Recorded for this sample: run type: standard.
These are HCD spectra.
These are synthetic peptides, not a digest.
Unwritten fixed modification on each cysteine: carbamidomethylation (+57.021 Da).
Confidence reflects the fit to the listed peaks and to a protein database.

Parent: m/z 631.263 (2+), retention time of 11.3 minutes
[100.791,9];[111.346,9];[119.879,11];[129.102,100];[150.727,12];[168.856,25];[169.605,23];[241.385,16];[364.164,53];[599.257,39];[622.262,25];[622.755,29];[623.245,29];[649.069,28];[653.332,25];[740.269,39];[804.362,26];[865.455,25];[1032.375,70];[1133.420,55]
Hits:
* KTYECSECGK, probability 0.90
Modifications: only the fixed ones | Intensity explained: 57% | Measured neutral mass: 1260.511 Da | Stretches of unproven order: Y3-E4, C5-E7, C8-K10
Fragment annotation: 129.102 (y1-18) | 364.164 (y3) | 622.262 (precursor-18^2) | 622.755 (precursor-17^2) | 740.269 (y6) | 1032.375 (y8) | 1133.420 (y9)